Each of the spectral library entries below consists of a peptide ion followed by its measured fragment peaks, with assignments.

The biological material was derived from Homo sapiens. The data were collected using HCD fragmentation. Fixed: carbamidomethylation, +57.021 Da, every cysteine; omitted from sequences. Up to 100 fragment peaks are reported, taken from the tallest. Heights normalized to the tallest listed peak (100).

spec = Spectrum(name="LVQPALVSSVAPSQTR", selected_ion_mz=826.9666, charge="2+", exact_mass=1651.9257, mz=[115.050, 129.102, 132.076, 141.102, 147.112, 169.096, 184.071, 185.164, 209.054, 213.158, 218.148, 226.081, 226.117, 228.132, 243.107, 256.127, 276.165, 279.142, 282.180, 295.101, 297.154, 307.138, 308.123, 323.205, 324.164, 325.149, 333.174, 341.216, 342.175, 342.214, 353.252, 365.216, 381.248, 393.211, 395.263, 396.184, 413.212, 414.210, 464.281, 468.276, 480.243, 492.277, 494.330, 509.304, 513.265, 527.228, 537.283, 537.774, 544.255, 571.282, 579.311, 588.307, 593.397, 597.256, 608.367, 613.271, 622.388, 636.367, 642.319, 656.860, 658.299, 659.345, 680.356, 707.405, 708.448, 711.884, 720.887, 721.465, 725.420, 732.324, 758.415, 775.363, 776.355, 794.389, 795.403, 829.385, 845.444, 896.451, 914.467, 932.474, 975.487, 992.498, 993.501, 1031.543, 1073.539, 1089.531, 1106.537, 1107.541, 1144.626, 1215.668, 1216.654, 1237.579, 1238.586, 1292.573, 1308.614, 1309.622, 1312.713, 1408.682, 1423.743, 1440.766], int=[2, 2, 17, 1, 2, 8, 2, 22, 6, 15, 6, 20, 2, 6, 58, 4, 1, 2, 18, 2, 7, 2, 1, 2, 2, 6, 4, 23, 34, 2, 5, 10, 12, 10, 2, 8, 13, 7, 2, 2, 11, 8, 7, 7, 2, 2, 2, 1, 2, 2, 5, 39, 1, 1, 1, 1, 6, 4, 1, 14, 1, 37, 4, 2, 2, 35, 4, 6, 1, 1, 14, 2, 3, 4, 2, 1, 21, 4, 1, 86, 4, 25, 41, 47, 2, 2, 8, 19, 16, 6, 2, 3, 14, 1, 6, 25, 100, 12, 2, 5], label=["", "", "", "int. PA-CO", "", "int. PA", "", "a2", "", "b2", "", "", "int. QP", "int. VQ", "", "int. APS", "y2", "", "int. PAL", "", "int. QPA", "", "", "b3-H2O", "", "", "", "b3", "", "", "", "", "int. PALV", "", "", "", "", "", "", "int. PALVS", "", "b5-NH3", "", "b5", "", "", "", "", "", "y5-NH3", "", "y5", "", "", "", "", "b6", "", "y6-NH3", "y13^2", "", "y6", "", "", "", "y14-H2O^2", "y14^2", "", "", "", "y7", "", "", "", "", "", "y8", "", "y9-H2O", "y9", "", "", "", "y10", "", "", "", "", "y11", "y12", "", "", "", "", "", "", "y13", "", "y14-NH3", "y14"])
Assignment confidence: 99%

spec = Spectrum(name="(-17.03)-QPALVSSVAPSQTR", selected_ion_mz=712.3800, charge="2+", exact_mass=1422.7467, mz=[110.071, 120.080, 129.102, 130.086, 131.082, 136.075, 153.101, 157.132, 158.841, 159.075, 175.118, 185.092, 185.127, 185.164, 193.032, 196.278, 209.092, 213.159, 232.094, 245.094, 252.132, 284.008, 287.134, 305.989, 306.988, 313.023, 337.024, 350.164, 358.175, 365.216, 365.378, 370.147, 393.211, 464.282, 481.148, 492.279, 508.879, 537.779, 545.594, 550.169, 554.256, 569.692, 569.778, 579.313, 588.308, 589.302, 624.800, 659.343, 697.355, 758.407, 781.382, 785.442, 845.443, 894.462, 896.457, 932.474, 1031.536, 1074.561, 1082.507, 1138.543], int=[2, 4, 5, 2, 2, 3, 2, 9, 2, 4, 10, 2, 2, 4, 2, 2, 2, 2, 2, 3, 6, 4, 3, 11, 9, 9, 3, 2, 3, 58, 3, 2, 46, 16, 4, 30, 3, 5, 3, 4, 5, 4, 48, 4, 40, 10, 4, 42, 3, 14, 15, 5, 25, 14, 4, 100, 22, 21, 4, 34], label=["", "", "", "", "", "", "", "int. AL-CO", "", "", "y1", "int. PS", "int. AL", "int. LV-CO", "", "", "b2", "int. LV", "", "", "a3", "", "", "", "", "", "", "", "", "a4", "", "", "b4", "a5", "", "b5", "", "", "", "", "", "", "", "b6", "y5", "", "", "y6", "", "y7", "", "", "y8", "", "", "y9", "y10", "", "", ""])
Assignment confidence: 99%

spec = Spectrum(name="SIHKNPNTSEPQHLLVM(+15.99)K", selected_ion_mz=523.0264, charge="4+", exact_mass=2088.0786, mz=[129.102, 130.086, 136.076, 143.081, 145.097, 147.113, 155.092, 171.076, 173.092, 173.128, 175.119, 184.108, 189.087, 198.124, 201.123, 212.103, 212.139, 226.119, 230.149, 235.144, 247.110, 248.150, 251.150, 260.197, 263.139, 264.098, 266.161, 273.642, 274.187, 276.138, 294.148, 296.153, 320.171, 329.219, 337.672, 338.182, 351.196, 362.194, 363.177, 369.225, 373.701, 378.725, 380.205, 393.217, 408.709, 424.202, 442.302, 446.212, 451.257, 457.001, 459.281, 461.897, 466.226, 466.277, 476.262, 480.282, 481.742, 482.307, 489.946, 490.255, 490.743, 491.246, 491.283, 501.764, 505.254, 506.300, 514.260, 515.300, 528.940, 529.228, 545.771, 554.775, 555.384, 580.319, 589.344, 591.305, 597.337, 602.330, 609.334, 617.846, 619.386, 632.324, 641.363, 666.357, 667.836, 688.415, 692.339, 692.444, 705.390, 731.377, 748.892, 756.443, 757.456, 765.426, 766.441, 908.422, 917.558, 918.576, 981.557, 1108.567], int=[43, 15, 8, 4, 10, 25, 4, 5, 12, 100, 12, 4, 7, 6, 9, 10, 4, 19, 15, 4, 4, 5, 8, 18, 9, 5, 15, 4, 4, 4, 23, 7, 9, 9, 4, 14, 5, 7, 9, 15, 4, 8, 11, 15, 15, 5, 13, 4, 8, 5, 12, 4, 4, 7, 6, 5, 4, 9, 4, 5, 9, 10, 19, 6, 4, 16, 5, 4, 5, 4, 5, 4, 7, 14, 8, 5, 6, 5, 5, 4, 12, 4, 7, 13, 5, 8, 6, 9, 6, 5, 4, 8, 5, 6, 4, 6, 11, 5, 10, 6], label=["y1-H2O", "y1-NH3", "", "", "", "y1", "", "", "", "a2", "", "", "", "", "b2", "", "", "", "y2-CH4SO", "", "", "", "", "", "", "", "", "", "", "y2-H2O", "y2", "", "b3-H2O", "y3-CH4SO", "", "b3", "", "", "int. PQH", "", "", "y6^2", "int. HKN", "y3", "", "", "y4-CH4SO", "", "", "", "y8-CH4SO^2", "", "", "b4", "int. PQHL", "", "b9-NH3^2", "", "", "b9^2", "", "", "y8^2", "", "", "y4", "", "", "", "int. PNTSE", "b10-H2O^2", "b10^2", "y5-CH4SO", "b5", "int. PQHLL", "", "", "", "", "", "y5", "", "", "", "", "int. PQHLLV", "", "y6-CH4SO", "", "", "", "y6", "", "", "", "", "y8-CH4SO", "", "y8", ""])
Assignment confidence: 99%